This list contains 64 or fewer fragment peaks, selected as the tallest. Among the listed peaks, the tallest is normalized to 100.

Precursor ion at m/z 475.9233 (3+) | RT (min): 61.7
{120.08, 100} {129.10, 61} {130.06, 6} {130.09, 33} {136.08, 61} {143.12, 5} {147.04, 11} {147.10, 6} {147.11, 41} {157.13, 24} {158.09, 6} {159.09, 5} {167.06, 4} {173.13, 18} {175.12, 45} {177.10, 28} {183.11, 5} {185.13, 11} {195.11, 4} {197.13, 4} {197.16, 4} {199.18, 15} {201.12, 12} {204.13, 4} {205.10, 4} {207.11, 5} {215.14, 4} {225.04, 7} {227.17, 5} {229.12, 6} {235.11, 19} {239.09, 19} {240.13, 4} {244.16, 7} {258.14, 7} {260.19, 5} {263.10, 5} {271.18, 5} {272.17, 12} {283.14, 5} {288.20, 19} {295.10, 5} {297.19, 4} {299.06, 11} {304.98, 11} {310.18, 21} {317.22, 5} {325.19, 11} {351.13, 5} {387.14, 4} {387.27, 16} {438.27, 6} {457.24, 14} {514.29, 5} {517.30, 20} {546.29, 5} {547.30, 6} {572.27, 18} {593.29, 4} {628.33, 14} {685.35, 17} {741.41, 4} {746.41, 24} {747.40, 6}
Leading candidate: KLEEQIIDFYK (0.98)
PTMs: none; Monoisotopic mass: 1424.7551 Da; Matched intensity: 43%; Bonds covered: 6 of 10; Protein match: Septin-14 (Septin14, Q9DA97); Protein positions: 396-406; Neutral mass: 1424.748 Da
Peak annotations:
imm. F	120.08
y1-H2O	129.10
y1-NH3	130.09
imm. Y	136.08
y1	147.11
y2	310.18
y3	457.24
y4	572.27
b5	628.33
y5	685.35
b6	741.41
Likely co-fragmented peptide: IPGGIIEDSC(cam)VLR/3 at m/z 476.92, with y1 175.12, y2 288.20, b4 325.19, y3 387.27, b5 438.27, y4 547.30

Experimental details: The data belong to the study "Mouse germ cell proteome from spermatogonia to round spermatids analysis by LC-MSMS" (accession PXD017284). The sample was obtained from Mus musculus. Recorded for this sample: material: male germ cells; fraction: fraction 2. Enzyme: trypsin. Instrument: Q Exactive HF (fragmentation by HCD).